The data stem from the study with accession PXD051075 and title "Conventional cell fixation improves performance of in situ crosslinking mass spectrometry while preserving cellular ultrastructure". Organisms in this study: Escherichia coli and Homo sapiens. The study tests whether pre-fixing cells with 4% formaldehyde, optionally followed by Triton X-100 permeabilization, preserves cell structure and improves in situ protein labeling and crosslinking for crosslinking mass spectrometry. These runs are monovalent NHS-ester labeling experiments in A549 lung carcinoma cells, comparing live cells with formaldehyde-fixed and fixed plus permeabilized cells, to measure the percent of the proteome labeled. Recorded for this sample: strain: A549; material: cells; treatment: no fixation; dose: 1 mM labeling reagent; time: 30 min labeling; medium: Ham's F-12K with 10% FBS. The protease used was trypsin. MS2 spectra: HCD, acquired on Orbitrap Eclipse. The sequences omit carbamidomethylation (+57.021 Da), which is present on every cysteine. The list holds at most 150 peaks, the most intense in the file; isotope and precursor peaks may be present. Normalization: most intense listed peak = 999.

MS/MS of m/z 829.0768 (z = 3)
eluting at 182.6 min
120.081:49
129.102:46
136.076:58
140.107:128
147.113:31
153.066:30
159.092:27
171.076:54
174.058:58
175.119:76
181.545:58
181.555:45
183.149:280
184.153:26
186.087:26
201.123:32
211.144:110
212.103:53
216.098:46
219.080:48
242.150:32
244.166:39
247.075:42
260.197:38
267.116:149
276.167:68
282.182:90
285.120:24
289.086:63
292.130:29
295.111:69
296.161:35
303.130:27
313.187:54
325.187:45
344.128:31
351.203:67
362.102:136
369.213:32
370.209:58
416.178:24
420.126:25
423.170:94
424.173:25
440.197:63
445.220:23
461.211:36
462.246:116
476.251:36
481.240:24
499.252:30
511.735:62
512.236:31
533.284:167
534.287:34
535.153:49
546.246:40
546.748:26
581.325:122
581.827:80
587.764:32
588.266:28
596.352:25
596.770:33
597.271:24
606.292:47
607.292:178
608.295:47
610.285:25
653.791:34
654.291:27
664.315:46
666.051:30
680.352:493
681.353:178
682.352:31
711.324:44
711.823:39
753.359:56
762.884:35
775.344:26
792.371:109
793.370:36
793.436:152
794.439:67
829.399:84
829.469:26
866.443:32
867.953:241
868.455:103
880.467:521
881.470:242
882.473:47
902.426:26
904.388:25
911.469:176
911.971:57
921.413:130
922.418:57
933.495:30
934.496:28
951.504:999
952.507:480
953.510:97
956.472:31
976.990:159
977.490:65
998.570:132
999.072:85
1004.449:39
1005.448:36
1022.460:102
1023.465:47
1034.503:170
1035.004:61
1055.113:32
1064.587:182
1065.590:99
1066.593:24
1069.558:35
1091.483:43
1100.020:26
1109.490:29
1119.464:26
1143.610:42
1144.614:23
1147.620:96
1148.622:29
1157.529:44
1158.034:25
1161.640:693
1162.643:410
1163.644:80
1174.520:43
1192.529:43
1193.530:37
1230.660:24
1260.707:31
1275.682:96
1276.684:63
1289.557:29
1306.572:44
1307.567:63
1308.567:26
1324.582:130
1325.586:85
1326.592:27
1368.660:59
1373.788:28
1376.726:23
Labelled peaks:
| m/z | ion |
|---|---|
| 175.119 | y1 |
| 276.167 | y2 |
| 462.246 | y3 |
| 533.284 | y4 |
| 680.352 | y5 |
| 793.436 | y6 |
| 880.467 | y7 |
| 951.504 | y8 |
| 476.251 | y8^2 |
| 1064.587 | y9 |
| 1161.640 | y10 |
| 581.325 | y10^2 |
| 1275.682 | y11 |
| 1376.726 | y12 |
| 911.469 | y16^2 |
| 295.111 | b2 |
| 423.170 | b3 |
| 607.292 | b4 |
| 664.315 | b5 |
| 792.371 | b6 |
| 921.413 | b7 |
| 461.211 | b7^2 |
| 1022.460 | b8 |
| 511.735 | b8^2 |
| 1109.490 | b9 |
| 1324.582 | b11 |
| 711.324 | b12^2 |
| 445.220 | y3-NH3 |
| 933.495 | y8-H2O |
| 775.344 | b6-NH3 |
| 904.388 | b7-NH3 |
| 1004.449 | b8-H2O |
| 1091.483 | b9-H2O |
| 546.246 | b9-H2O^2 |
| 1192.529 | b10-H2O |
| 596.770 | b10-H2O^2 |
| 1306.572 | b11-H2O |
| 1307.567 | b11-NH3 |
| 653.791 | b11-H2O^2 |
| 267.116 | a2 |
| 183.149 | internal PI-CO |
| 186.087 | internal GQ |
| 201.123 | internal SI |
| 211.144 | internal PI |
| 212.103 | internal NP |
| 216.098 | internal TN |
| 242.150 | internal K(prop)G |
| 282.182 | internal PIA |
| 285.120 | internal STN-H2O |
| 292.130 | internal YQ |
| 303.130 | internal STN |
| 313.187 | internal QK(prop) |
| 325.187 | internal NPI |
| 369.213 | internal PIAS |
| 370.209 | internal QK(prop)G |
| 416.178 | internal GQET |
| 499.252 | internal K(prop)GQE |
| 120.081 | F immonium |
| 136.076 | Y immonium |
| 159.092 | W immonium |
| 184.153 | internal PI-CO M+1 |
| 424.173 | b3 M+1 |
| 512.236 | b8^2 M+1 |
| 534.287 | y4 M+1 |
| 546.748 | b9-H2O^2 M+1 |
| 581.827 | y10^2 M+1 |
| 597.271 | b10-H2O^2 M+1 |
| 608.295 | b4 M+1 |
| 654.291 | b11-H2O^2 M+1 |
| 681.353 | y5 M+1 |
| 682.352 | y5 M+2 |
| 711.823 | b12^2 M+1 |
| 793.370 | b6 M+1 |
| 794.439 | y6 M+1 |
| 881.470 | y7 M+1 |
| 882.473 | y7 M+2 |
| 911.971 | y16^2 M+1 |
| 922.418 | b7 M+1 |
| 934.496 | y8-H2O M+1 |
| 952.507 | y8 M+1 |
| 953.510 | y8 M+2 |
| 1005.448 | b8-H2O M+1 |
| 1023.465 | b8 M+1 |
| 1065.590 | y9 M+1 |
| 1066.593 | y9 M+2 |
| 1162.643 | y10 M+1 |
| 1163.644 | y10 M+2 |
| 1193.530 | b10-H2O M+1 |
| 1276.684 | y11 M+1 |
| 1308.567 | b11-NH3 M+1 |
| 1325.586 | b11 M+1 |
| 1326.592 | b11 M+2 |
Peptide call: MYQK(prop)GQETSTNPIASIFAWTR (prob. 0.80)
Neutral mass: 2484.209 Da